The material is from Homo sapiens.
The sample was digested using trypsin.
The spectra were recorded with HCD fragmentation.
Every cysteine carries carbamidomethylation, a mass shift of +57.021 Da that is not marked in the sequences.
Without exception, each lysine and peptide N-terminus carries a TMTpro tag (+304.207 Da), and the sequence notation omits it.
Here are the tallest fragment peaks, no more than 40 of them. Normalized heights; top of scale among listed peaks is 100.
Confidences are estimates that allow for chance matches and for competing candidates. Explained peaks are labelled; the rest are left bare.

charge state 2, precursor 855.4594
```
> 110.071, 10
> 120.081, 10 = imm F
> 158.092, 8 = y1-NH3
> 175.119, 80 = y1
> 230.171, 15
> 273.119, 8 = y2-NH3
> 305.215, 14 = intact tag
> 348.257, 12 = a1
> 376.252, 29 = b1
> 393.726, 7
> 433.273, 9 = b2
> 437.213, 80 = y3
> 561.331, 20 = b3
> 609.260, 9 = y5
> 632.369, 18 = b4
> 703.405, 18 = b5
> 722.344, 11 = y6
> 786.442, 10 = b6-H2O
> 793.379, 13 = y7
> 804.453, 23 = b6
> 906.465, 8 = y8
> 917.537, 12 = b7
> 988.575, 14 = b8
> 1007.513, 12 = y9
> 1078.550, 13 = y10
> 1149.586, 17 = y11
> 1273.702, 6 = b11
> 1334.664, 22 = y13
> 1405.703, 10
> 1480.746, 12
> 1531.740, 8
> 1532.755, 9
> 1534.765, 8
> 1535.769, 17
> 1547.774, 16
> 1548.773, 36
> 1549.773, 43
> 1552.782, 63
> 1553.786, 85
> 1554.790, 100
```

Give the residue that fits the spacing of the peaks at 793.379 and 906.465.
A gap of 113.086 fits leucine or isoleucine (L/I), residue mass 113.084.

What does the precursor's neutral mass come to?
That works out to 1708.904 Da: (m/z − 1.00728) × 2.

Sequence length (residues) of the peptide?
14 residues in total.

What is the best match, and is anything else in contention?
AGQAATLALGDFDR
Match confidence: confident

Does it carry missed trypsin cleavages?
No.

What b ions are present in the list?
b1, b2, b3, b4, b5, b6, b7, b8 and b11.

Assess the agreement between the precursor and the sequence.
From the calculated m/z, 855.4607, an error of -1.5 ppm follows.